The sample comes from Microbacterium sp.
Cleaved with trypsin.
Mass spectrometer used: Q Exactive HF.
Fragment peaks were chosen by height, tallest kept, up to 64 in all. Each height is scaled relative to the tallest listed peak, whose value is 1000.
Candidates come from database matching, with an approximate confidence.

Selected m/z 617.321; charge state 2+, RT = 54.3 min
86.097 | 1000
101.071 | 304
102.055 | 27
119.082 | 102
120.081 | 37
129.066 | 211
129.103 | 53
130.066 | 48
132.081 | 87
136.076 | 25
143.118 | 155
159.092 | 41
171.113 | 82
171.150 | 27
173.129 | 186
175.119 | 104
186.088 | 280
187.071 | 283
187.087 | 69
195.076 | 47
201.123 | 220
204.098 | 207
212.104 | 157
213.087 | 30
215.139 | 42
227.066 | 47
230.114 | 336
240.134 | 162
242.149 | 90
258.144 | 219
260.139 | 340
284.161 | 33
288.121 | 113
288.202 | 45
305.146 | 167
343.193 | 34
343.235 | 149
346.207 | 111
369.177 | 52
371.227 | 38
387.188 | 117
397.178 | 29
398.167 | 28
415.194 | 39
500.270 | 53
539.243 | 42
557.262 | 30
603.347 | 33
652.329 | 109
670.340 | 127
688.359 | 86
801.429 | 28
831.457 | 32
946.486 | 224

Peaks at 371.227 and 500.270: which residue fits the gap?
The peaks are 129.043 apart, matching glutamate (E) with residue mass 129.043.

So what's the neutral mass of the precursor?
Multiplying (m/z − 1.00728) by 2 gives a neutral mass of 1232.627 Da.

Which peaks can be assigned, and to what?
| m/z | ion |
|---|---|
| 86.10 | immonium L/I |
| 230.11 | QT internal |
| 101.07 | immonium Q |
| 187.07 | y2-NH3 |
| 186.09 | y2-H2O |
| 201.12 | b2 |
| 258.14 | b3 |
| 204.10 | y2 |
| 173.13 | a2 |
| 305.15 | y3 |
| 240.13 | b3-H2O |
| 212.10 | QT-H2O internal |
| 143.12 | GI-CO internal |
| 343.24 | a4 |
| 670.34 | b7-H2O |
| 387.19 | SGIE internal |
| 288.12 | y3-NH3 |
| 242.15 | LQ internal |
| 688.36 | b7 |
| 171.11 | GI internal |
| 500.27 | b5 |
| 215.14 | TL internal |
| 415.19 | y4-H2O |
| 371.23 | b4 |
| 801.43 | b8 |
| 102.06 | immonium E |

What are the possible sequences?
{"ISGIESTLQTQG": "high, 99%"}

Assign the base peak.
m/z 86.097 = immonium L/I; the immonium ion of leucine or isoleucine.

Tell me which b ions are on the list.
b2, b3, b4, b5, b7 and b8.